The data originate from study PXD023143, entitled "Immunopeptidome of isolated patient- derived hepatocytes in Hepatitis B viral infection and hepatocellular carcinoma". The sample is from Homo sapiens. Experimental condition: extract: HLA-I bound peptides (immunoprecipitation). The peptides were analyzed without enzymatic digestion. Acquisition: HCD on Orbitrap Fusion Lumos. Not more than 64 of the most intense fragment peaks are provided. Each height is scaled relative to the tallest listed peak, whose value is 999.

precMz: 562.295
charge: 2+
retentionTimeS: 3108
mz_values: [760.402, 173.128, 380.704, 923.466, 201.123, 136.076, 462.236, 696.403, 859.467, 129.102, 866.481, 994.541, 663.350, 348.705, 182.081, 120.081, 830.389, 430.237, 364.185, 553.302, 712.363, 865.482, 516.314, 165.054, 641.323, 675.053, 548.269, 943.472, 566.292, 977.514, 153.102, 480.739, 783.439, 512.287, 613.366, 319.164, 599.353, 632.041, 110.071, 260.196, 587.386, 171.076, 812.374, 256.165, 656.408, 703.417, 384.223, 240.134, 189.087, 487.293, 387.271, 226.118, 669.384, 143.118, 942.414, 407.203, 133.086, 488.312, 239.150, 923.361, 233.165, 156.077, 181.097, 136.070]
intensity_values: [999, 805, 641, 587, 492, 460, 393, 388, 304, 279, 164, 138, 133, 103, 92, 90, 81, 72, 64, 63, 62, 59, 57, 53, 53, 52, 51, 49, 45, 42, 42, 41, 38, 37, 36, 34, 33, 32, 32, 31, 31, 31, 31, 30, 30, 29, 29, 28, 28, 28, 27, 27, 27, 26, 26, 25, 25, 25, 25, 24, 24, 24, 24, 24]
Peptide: TVYPM(ox)ERLV
Estimated probability: 99%
Formula: C50H82N12O15S | Theoretical neutral mass: 1122.5743 Da | Explained intensity: 71% | Bond coverage: 5 of 8 | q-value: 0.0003 | Protein match: LIM domain-containing protein 2 (LIMD2, Q9BT23) | Observed mass: 1122.575 Da | Stretches of unproven order: T1-V2, R7-V9
Peak labels:
y(6): 760.402
a(2): 173.128
y(6)++: 380.704
y(7): 923.466
b(2): 201.123
imm Y: 136.076
y(7)++: 462.236
y(6)-CH4SO: 696.403
y(7)-CH4SO: 859.467
y(5): 663.350
y(6)-CH4SO++: 348.705
y(7)-CH4SO++: 430.237
b(3): 364.185
y(4): 516.314
y(5)-CH4SO: 599.353
y(3): 387.271